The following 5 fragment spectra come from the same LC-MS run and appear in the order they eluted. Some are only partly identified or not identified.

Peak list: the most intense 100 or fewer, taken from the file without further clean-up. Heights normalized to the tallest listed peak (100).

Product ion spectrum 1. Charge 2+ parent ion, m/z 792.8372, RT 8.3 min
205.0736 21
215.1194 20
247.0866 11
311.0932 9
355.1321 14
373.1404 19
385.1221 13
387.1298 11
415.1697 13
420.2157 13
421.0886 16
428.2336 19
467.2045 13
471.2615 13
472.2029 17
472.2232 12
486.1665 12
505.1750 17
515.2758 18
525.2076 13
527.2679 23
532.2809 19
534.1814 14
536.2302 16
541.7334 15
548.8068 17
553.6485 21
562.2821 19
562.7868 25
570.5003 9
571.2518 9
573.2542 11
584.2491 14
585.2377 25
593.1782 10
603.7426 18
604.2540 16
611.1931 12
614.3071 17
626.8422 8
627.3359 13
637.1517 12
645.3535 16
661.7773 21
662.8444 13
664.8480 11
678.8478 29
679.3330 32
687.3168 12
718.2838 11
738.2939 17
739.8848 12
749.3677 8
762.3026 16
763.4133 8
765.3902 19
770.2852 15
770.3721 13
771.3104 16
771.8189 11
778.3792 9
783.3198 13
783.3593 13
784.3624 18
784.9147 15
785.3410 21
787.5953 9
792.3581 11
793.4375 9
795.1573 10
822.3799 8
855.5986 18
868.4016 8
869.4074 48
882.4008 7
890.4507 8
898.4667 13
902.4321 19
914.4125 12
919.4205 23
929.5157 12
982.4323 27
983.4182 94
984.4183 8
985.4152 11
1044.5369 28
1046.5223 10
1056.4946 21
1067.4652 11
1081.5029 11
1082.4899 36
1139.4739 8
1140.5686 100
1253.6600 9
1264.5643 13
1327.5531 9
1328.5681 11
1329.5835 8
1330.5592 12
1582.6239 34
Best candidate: EQDMVNGM[+15.9949]MLSADK
Match confidence: about even, 45%
Alternatives: EQDMVNGMM[+15.9949]LSADK [about even, 40%]
Positional isomers that this scan does not fully resolve.
Measured neutral mass: 1583.660 Da
Peak annotations under the best match: b3-18 355.1321 | b3 373.1404 | y4 420.2157 | b4-18 486.1665 | y5-18 515.2758 | b5-18 585.2377 | y8 868.4016 | y9 982.4323 | y10 1081.5029 | y12 1327.5531

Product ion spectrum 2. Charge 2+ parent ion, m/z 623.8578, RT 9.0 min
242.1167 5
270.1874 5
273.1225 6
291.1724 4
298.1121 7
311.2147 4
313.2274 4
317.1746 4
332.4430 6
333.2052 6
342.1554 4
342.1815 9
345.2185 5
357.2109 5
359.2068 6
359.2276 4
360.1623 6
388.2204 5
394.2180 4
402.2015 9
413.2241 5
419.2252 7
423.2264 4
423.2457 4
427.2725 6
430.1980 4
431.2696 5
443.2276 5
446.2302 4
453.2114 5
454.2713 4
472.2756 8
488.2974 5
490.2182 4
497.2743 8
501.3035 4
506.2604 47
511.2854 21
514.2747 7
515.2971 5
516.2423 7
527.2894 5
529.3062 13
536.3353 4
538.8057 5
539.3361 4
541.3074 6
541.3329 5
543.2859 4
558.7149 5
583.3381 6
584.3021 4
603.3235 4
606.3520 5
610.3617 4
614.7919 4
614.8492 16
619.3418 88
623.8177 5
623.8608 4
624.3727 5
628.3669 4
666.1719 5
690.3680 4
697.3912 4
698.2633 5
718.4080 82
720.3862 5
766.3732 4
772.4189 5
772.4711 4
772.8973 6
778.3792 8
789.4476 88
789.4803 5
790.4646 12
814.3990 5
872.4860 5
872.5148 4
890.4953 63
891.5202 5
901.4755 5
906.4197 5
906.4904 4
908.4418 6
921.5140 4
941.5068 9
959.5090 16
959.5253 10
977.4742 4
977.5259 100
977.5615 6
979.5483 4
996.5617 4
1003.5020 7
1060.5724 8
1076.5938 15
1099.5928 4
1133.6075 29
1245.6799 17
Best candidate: LGVSTAVLSQGSK
Match confidence: almost certain, 99%
Alternatives: none
Modified residues: none
Theoretical neutral mass: 1245.6929 Da
Precursor error: +6.6 ppm
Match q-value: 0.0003
Measured neutral mass: 1245.701 Da
Residues whose order the peaks leave open: Q10-K13
Peak annotations: b4 357.2109 | y4-17 402.2015 | y4 419.2252 | y5 506.2604 | b6-18 511.2854 | y11^2 538.8057 | b7-18 610.3617 | parent-18^2 614.8492 | y6 619.3418 | b7 628.3669 | y7 718.4080 | y8-17 772.4189 | y8 789.4476 | y9-18 872.4860 | y9 890.4953 | y10-18 959.5090 | y10 977.5259 | y11 1076.5938 | y12 1133.6075

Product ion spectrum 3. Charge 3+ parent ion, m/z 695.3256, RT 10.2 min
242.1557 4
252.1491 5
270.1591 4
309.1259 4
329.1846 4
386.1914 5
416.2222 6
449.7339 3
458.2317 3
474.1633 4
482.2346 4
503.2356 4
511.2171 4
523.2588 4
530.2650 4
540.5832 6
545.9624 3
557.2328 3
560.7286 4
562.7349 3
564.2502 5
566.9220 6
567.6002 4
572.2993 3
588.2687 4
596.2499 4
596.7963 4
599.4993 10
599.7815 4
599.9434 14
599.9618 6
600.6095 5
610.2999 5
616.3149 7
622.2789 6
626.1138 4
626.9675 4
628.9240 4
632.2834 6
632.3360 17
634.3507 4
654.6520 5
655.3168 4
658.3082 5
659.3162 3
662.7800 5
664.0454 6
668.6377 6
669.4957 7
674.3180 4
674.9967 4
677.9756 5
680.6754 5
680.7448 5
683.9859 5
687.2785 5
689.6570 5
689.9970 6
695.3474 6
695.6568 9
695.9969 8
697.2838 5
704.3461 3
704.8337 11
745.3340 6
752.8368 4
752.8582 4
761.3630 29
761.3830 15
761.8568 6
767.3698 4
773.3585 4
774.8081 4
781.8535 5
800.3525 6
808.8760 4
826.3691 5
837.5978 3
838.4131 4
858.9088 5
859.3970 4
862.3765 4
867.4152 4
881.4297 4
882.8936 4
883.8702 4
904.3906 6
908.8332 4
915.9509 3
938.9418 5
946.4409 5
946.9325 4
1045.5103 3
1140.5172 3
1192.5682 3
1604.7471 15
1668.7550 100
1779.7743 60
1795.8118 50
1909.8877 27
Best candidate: SSIQM[+15.9949]NTNFFHESGLEAR
Match confidence: almost certain, 99%
Alternatives: none
Modified residues: oxidation on M5
Theoretical neutral mass: 2082.9429 Da
Precursor error: +5.8 ppm
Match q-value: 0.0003
Measured neutral mass: 2082.955 Da
Residues whose order the peaks leave open: I3-Q4, T7-N8, S13-R18
Peak annotations: int. SIQ 329.1846 | b4 416.2222 | y8^2 449.7339 | int. IQM[+15.9949]N 503.2356 | y9^2 523.2588 | y10-17^2 588.2687 | y10^2 596.7963 | y6 632.3360 | parent-17^3 689.6570 | parent-17^3+i 689.9970 | y12^2 704.3461 | y13-17^2 752.8368 | y13^2 761.3630 | y7 761.3830 | y14-17^2 826.3691 | y8-17 881.4297 | y16-18^2 946.4409 | y9 1045.5103 | y10 1192.5682 | y14-64 1604.7471 | y14 1668.7550 | y15-17 1779.7743 | y16 1909.8877

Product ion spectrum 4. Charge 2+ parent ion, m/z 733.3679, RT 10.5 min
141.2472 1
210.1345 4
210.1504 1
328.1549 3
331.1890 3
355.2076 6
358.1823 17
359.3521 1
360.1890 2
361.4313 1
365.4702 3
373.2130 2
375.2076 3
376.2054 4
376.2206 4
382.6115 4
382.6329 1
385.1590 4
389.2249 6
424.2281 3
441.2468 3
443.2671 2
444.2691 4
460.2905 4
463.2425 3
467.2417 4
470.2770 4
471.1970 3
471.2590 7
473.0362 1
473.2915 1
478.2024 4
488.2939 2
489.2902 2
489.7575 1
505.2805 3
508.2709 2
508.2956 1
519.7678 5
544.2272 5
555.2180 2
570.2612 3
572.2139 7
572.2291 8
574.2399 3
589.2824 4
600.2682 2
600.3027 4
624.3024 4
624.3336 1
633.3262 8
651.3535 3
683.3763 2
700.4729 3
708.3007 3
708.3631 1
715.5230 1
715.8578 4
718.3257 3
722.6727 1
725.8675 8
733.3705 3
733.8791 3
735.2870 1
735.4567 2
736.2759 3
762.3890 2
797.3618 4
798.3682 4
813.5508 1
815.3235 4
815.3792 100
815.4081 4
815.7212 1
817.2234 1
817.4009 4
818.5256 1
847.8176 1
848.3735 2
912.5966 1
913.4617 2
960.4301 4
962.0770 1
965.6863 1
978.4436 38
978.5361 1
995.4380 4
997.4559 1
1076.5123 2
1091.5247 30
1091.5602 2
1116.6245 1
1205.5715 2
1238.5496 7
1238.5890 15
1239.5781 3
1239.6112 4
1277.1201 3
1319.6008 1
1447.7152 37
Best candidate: QVFLYPETDEPK
Match confidence: almost certain, 99%
Alternatives: none
Modified residues: none
Theoretical neutral mass: 1464.7137 Da
Precursor error: +5.2 ppm
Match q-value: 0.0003
Measured neutral mass: 1464.721 Da
Residues whose order the peaks leave open: Q1-V2, T8-D9, E10-P11
Peak annotations: b3-17 358.1823 | y3 373.2130 | b3 375.2076 | a4 460.2905 | b4-18 470.2770 | b4-17 471.2590 | b4 488.2939 | y5 589.2824 | b5 651.3535 | y6 718.3257 | y7-18 797.3618 | y7-18+i 798.3682 | y7 815.3792 | y8-18 960.4301 | y8 978.4436 | b9-17 1076.5123 | y9 1091.5247 | y10 1238.5890 | b11 1319.6008

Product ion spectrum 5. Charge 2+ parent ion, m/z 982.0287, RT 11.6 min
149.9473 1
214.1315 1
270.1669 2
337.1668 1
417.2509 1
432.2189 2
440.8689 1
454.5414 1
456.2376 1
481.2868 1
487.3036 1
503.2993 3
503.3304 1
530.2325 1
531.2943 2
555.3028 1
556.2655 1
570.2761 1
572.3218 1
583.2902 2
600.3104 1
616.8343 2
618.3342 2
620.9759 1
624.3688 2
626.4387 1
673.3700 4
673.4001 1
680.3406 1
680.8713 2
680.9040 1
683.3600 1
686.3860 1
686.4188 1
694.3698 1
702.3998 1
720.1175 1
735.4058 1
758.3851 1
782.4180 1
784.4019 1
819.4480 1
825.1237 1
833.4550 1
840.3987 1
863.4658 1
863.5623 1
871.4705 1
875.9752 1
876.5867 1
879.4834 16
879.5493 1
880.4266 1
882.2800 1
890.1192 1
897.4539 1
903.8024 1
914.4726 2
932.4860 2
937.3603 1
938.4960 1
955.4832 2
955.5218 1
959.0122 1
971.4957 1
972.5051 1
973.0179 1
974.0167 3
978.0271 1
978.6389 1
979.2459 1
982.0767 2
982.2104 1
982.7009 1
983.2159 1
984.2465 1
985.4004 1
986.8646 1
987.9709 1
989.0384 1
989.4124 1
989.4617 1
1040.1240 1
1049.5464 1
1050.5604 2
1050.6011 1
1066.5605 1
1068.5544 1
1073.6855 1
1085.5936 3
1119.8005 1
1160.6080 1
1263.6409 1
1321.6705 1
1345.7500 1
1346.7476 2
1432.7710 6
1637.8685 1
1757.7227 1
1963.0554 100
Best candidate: VNLGFSPAQGLPASHAQLR
Match confidence: highly likely, 90%
Alternatives: none
Modified residues: none
Theoretical neutral mass: 1962.0435 Da
Precursor error: -0.4 ppm
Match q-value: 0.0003
Measured neutral mass: 1962.043 Da
Residues whose order the peaks leave open: N2-F5, P7-Q9, A13-S14, A16-R19
Peak annotations: y4 487.3036 | a5 503.2993 | b5 531.2943 | b6-18 600.3104 | b6 618.3342 | y5 624.3688 | y13^2 673.3700 | y6-17 694.3698 | y7 782.4180 | y8 879.4834 | b9-17 897.4539 | b9 914.4726 | y18^2 932.4860 | b10 971.4957 | b10+i 972.5051 | b11-18 1066.5605 | y11-17 1160.6080 | b14-18 1321.6705 | y13 1345.7500 | y13+i 1346.7476 | y14 1432.7710 | parent 1963.0554

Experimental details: The protease used was trypsin.